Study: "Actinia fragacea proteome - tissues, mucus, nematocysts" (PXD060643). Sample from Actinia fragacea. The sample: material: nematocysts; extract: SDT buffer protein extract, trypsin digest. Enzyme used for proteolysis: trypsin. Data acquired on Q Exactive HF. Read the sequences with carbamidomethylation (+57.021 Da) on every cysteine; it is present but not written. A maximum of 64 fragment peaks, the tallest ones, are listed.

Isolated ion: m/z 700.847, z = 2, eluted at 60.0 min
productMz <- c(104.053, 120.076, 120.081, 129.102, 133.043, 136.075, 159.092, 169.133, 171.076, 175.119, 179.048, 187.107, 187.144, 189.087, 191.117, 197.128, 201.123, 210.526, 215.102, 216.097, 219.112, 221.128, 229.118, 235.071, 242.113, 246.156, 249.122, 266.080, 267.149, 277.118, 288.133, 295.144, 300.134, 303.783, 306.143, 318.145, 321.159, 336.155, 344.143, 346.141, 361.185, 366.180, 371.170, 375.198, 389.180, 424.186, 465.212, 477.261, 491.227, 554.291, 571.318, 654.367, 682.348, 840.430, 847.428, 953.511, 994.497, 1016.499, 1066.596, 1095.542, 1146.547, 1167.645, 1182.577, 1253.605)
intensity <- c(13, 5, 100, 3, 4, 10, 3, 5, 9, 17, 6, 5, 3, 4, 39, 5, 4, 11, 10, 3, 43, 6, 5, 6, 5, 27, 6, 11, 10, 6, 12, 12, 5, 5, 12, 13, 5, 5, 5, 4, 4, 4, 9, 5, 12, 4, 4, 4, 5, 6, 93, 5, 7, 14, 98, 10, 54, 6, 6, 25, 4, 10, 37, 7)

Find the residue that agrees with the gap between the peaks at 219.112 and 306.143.
For a gap of 87.031, the match is serine (S), with residue mass 87.032.

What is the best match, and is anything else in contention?
FASTFFEPVEAR
How sure: 99%
Not ruled out: none in contention

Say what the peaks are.
175.119 is y1, 246.156 is y2, 375.198 is y3, 571.318 is y5, 847.428 is y7, 994.497 is y8, 1095.542 is y9, 1182.577 is y10, 1253.605 is y11, 219.112 is b2, 306.143 is b3, 554.291 is y5-NH3, 682.348 is y6-H2O, 288.133 is b3-H2O, 389.180 is b4-H2O, 191.117 is a2, 169.133 is int. PV-CO, 171.076 is int. ST-H2O, 189.087 is int. ST, 197.128 is int. PV, 201.123 is int. VE-CO, 221.128 is int. TF-CO, 229.118 is int. VE, 249.122 is int. TF, 267.149 is int. FF-CO, 277.118 is int. FE, 295.144 is int. FF, 318.145 is int. STF-H2O, 336.155 is int. STF, 424.186 is int. FFE, 120.081 is immonium F

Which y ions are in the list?
y1, y2, y3, y5, y7, y8, y9, y10 and y11.

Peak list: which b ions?
b2 and b3.